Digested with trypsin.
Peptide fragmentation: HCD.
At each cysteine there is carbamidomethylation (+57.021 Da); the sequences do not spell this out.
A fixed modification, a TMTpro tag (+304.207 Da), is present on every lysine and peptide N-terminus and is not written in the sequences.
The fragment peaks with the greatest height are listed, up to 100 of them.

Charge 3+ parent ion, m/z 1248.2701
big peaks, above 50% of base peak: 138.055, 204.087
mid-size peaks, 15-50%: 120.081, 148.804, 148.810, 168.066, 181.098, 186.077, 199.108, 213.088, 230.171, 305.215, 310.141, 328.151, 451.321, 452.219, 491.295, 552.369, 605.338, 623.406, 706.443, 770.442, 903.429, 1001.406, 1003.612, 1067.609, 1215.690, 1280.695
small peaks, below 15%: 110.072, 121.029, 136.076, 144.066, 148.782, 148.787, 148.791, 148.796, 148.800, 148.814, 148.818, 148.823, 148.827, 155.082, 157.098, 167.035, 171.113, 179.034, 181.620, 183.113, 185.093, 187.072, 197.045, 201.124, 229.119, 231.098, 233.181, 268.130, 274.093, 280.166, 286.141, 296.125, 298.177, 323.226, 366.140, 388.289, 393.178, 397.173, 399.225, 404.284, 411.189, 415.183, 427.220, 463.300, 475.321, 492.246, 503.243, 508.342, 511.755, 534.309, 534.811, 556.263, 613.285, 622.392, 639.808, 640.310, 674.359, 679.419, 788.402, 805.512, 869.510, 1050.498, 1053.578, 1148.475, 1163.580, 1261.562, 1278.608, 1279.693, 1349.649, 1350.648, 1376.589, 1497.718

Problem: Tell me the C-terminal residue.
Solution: K, that is, lysine.

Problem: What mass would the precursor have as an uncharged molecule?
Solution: 3741.788 Da, the result of (m/z minus 1.00728) times 3.

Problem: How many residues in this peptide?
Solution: The peptide has 28 residues.

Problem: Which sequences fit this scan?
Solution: WNS[+79.9663]NDFIDAFASPTEVEGVPDPTVM[+15.9949]ATK
Match confidence: 99%

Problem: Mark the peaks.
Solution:
- 451.32: y1
- 552.37: y2
- 623.41: y3
- 770.44: y4
- 869.51: y5
- 1067.61: y7
- 534.31: y7^2
- 1279.69: y9
- 491.30: b1
- 605.34: b2
- 1001.41: b5
- 1148.48: b6
- 1261.56: b7
- 1376.59: b8
- 706.44: y4-CH4SO
- 805.51: y5-CH4SO
- 1003.61: y7-CH4SO
- 1215.69: y9-CH4SO
- 674.36: b3-H3PO4
- 788.40: b4-H3PO4
- 903.43: b5-H3PO4
- 1050.50: b6-H3PO4
- 1163.58: b7-H3PO4
- 1278.61: b8-H3PO4
- 1349.65: b9-H3PO4
- 463.30: a1
- 268.13: internal-SPT-H2O
- 280.17: internal-PTV-H2O
- 286.14: internal-SPT
- 298.18: internal-PTV
- 310.14: internal-PDP
- 328.15: internal-PTE
- 411.19: internal-PDPT
- 415.18: internal-SPTE
- 427.22: internal-PTEV
- 556.26: internal-PTEVE
- 613.29: internal-PTEVEG
- 120.08: immonium F
- 305.22: cleaved tag
- 534.81: y7^2+i
- 1280.70: y9+i
- 1350.65: b9-H3PO4+i